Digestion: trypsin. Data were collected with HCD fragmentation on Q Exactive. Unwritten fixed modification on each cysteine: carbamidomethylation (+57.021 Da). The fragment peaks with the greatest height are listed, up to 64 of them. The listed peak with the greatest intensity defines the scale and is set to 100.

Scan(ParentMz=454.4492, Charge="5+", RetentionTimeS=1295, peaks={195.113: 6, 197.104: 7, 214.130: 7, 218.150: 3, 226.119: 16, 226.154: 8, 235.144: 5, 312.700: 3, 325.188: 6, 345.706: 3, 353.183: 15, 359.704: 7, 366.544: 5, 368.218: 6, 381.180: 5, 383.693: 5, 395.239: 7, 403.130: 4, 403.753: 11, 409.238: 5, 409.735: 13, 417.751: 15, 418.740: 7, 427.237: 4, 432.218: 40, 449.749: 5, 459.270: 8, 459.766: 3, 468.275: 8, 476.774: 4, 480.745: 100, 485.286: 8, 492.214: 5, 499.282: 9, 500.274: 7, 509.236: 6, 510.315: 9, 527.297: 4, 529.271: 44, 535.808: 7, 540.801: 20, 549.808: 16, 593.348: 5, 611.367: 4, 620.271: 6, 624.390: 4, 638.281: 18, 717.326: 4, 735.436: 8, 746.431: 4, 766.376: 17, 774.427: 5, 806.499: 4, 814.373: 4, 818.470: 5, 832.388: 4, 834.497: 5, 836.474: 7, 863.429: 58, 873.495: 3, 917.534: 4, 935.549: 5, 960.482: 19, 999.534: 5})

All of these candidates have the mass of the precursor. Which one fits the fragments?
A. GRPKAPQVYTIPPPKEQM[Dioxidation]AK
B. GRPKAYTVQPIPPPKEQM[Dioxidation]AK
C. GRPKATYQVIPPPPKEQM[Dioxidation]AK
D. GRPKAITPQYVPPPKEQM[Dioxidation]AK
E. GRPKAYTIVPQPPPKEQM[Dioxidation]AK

The answer is GRPKAPQVYTIPPPKEQM[Dioxidation]AK, option A. The matched b and y ions number 19 for A, 17 for B, 16 for C, 14 for D and 15 for E.

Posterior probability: 85%
Marked peaks: 218.150 (y2), 381.180 (y3), 509.236 (y4), 638.281 (y5), 766.376 (y6), 383.693 (y6++), 863.429 (y7), 432.218 (y7++), 960.482 (y8), 480.745 (y8++), 529.271 (y9++), 353.183 (y9+++), 214.130 (b2), 510.315 (b5), 368.218 (b7++), 834.497 (b8), 417.751 (b8++), 499.282 (b9++), 549.808 (b10++), 492.214 (y4-NH3), 620.271 (y5-H2O), 197.104 (b2-NH3), 359.704 (b7-NH3++), 409.238 (b8-NH3++), 540.801 (b10-H2O++), 806.499 (a8), 195.113 (PP internal), 226.119 (PQ internal), 226.154 (PK internal), 325.188 (PQV internal), 717.326 (PKEQM[Dioxidation]A internal)